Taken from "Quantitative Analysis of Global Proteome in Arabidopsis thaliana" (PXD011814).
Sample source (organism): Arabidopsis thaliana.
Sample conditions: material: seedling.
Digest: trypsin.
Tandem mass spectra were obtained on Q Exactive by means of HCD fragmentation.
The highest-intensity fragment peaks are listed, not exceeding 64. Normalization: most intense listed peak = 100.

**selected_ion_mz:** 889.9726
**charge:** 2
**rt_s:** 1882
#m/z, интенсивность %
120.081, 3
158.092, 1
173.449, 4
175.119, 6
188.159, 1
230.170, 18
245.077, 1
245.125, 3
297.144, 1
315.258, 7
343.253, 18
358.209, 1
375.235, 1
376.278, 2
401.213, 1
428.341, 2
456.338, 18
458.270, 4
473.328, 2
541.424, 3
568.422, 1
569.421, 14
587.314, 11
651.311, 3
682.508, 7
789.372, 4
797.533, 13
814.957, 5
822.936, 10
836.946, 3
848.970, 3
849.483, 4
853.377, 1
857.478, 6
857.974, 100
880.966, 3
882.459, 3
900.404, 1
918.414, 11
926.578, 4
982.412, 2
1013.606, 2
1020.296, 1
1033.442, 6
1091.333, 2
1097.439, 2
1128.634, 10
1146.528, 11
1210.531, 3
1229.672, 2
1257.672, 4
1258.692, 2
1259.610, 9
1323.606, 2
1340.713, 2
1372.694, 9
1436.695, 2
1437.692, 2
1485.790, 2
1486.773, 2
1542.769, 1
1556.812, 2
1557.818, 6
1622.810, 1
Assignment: (+229.16)-LLILDESDEM(+15.99)LSR
Certainty: 0.99
Close rivals: none close
Modified residues: a TMT 6/10/11-plex tag on the N-terminus and oxidation on M10
Error: -1.6 ppm
Intensity explained: 82%
Cleavages seen: 11 of 12
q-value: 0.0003
Matched peaks: 175.119 [y1], 375.235 [y3], 651.311 [y5], 853.377 [y7], 982.412 [y8], 1097.439 [y9], 1210.531 [y10], 1323.606 [y11], 1436.695 [y12], 343.253 [b1], 456.338 [b2], 569.421 [b3], 682.508 [b4], 797.533 [b5], 926.578 [b6], 1013.606 [b7], 1128.634 [b8], 1257.672 [b9], 158.092 [y1-NH3], 245.125 [y2-NH3], 358.209 [y3-NH3], 458.270 [y4-CH4SO], 587.314 [y5-CH4SO], 789.372 [y7-CH4SO], 918.414 [y8-CH4SO], 1033.442 [y9-CH4SO], 1146.528 [y10-CH4SO], 1259.610 [y11-CH4SO], 1372.694 [y12-CH4SO], 1340.713 [b10-CH4SO], 315.258 [a1], 428.341 [a2], 541.424 [a3], 857.974 [p-CH4SO^2], 880.966 [p-H2O^2], 230.170 [cleaved tag], 1437.692 [y12 M+1]